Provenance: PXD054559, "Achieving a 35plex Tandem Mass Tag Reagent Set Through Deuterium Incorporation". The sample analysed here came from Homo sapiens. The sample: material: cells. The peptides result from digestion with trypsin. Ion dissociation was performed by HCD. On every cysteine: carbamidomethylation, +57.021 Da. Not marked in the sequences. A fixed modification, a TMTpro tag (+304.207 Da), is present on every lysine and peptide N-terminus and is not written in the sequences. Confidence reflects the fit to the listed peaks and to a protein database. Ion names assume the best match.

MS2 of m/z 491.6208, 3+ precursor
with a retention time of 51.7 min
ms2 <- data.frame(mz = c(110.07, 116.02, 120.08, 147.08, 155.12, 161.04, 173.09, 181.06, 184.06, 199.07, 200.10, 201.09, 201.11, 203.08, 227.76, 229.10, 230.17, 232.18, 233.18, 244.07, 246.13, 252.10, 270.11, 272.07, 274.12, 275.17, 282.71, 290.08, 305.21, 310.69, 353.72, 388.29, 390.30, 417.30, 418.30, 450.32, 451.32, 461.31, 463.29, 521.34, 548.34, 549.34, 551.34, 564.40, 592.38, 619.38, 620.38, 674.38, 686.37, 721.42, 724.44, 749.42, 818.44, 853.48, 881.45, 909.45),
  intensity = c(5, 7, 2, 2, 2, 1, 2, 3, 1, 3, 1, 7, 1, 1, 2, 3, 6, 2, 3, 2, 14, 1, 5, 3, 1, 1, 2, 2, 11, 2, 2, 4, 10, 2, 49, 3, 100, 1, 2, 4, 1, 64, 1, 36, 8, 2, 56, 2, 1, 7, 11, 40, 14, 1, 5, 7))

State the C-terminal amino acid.
Lysine (K)

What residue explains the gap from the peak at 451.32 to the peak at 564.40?
The separation is 113.08, consistent with leucine or isoleucine (L/I) at residue mass 113.08.

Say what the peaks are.
internal-AE-CO (173.09); internal-AE (201.09); internal-MA (203.08); internal-CL-CO (246.13); internal-EC-H2O (272.07); internal-CL (274.12); y2 2+ (282.71); internal-EC (290.08); tag ion (305.21); a1 (390.30); b1 (418.30); y1 (451.32); a2 (521.34); b2 (549.34); y2 (564.40); a3 (592.38); b3 (620.38); a4 (721.42); y3 (724.44); b4 (749.42); y4 (853.48); a5 (881.45); b5 (909.45)

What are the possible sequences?
1. LMAECLK, 0.99

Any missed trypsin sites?
There are none.

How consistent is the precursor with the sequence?
The m/z calculates to 491.6202, so the error is +1.2 ppm.